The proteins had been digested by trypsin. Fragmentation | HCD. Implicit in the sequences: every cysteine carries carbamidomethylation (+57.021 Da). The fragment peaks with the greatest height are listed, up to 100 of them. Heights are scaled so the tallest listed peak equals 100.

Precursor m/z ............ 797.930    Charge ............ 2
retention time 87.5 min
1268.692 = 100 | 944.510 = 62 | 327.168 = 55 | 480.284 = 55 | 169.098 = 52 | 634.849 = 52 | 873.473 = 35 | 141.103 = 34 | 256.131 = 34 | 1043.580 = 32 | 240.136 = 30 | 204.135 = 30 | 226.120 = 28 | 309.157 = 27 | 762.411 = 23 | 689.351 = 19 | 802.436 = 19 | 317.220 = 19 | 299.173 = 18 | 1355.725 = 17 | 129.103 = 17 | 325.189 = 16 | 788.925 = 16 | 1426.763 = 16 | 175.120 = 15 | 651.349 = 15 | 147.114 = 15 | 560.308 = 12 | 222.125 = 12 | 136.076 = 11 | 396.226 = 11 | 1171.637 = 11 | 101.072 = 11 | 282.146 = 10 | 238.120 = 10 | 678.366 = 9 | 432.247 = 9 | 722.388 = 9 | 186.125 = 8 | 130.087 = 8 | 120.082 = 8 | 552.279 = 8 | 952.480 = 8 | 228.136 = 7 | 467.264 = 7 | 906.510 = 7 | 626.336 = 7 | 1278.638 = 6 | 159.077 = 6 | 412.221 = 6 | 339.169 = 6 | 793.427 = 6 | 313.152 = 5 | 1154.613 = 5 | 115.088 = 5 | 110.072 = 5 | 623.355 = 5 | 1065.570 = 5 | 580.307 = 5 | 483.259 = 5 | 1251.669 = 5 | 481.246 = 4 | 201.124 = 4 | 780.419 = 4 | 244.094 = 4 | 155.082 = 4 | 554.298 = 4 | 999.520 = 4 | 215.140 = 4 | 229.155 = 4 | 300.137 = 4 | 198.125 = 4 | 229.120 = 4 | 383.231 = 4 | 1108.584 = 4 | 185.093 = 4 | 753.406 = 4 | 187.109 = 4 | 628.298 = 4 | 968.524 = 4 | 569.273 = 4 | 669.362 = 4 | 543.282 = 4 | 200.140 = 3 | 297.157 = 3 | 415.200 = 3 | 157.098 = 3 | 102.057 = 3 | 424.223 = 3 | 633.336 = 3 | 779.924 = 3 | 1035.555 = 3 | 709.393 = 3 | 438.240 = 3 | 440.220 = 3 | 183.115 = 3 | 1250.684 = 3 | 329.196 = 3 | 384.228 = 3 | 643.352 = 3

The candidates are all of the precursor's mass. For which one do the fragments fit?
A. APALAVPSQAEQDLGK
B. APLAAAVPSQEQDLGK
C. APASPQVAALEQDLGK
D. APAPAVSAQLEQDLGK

C: APASPQVAALEQDLGK.

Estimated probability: 0.99
Ions assigned: 147.11: y1 | 204.14: y2 | 317.22: y3 | 432.25: y4 | 560.31: y5 | 689.35: y6 | 802.44: y7 | 873.47: y8 | 944.51: y9 | 1043.58: y10 | 1171.64: y11 | 1268.69: y12 | 634.85: y12(2+) | 1355.73: y13 | 678.37: y13(2+) | 1426.76: y14 | 762.41: y15(2+) | 169.10: b2 | 240.14: b3 | 327.17: b4 | 424.22: b5 | 552.28: b6 | 651.35: b7 | 722.39: b8 | 793.43: b9 | 906.51: b10 | 1035.56: b11 | 1278.64: b13 | 129.10: y1-H2O | 130.09: y1-NH3 | 186.13: y2-H2O | 187.11: y2-NH3 | 543.28: y5-NH3 | 1154.61: y11-NH3 | 1250.68: y12-H2O | 1251.67: y12-NH3 | 626.34: y12-NH3(2+) | 669.36: y13-H2O(2+) | 753.41: y15-H2O(2+) | 222.13: b3-H2O | 309.16: b4-H2O | 633.34: b7-H2O | 141.10: a2 | 299.17: a4 | 396.23: a5 | 623.36: a7 | 788.93: precursor-H2O(2+) | 157.10: internal SP-CO | 159.08: internal AS | 185.09: internal SP | 198.13: internal PQ-CO | 200.14: internal QV-CO | 201.12: internal DL-CO | 226.12: internal PQ | 228.14: internal QV | 229.12: internal DL | 238.12: internal PAS-H2O | 244.09: internal QD | 256.13: internal PAS | 313.15: internal SPQ | 325.19: internal PQV | 412.22: internal SPQV | 467.26: internal PQVAA | 481.25: internal PASPQ | 101.07: imm. Q | 102.06: imm. E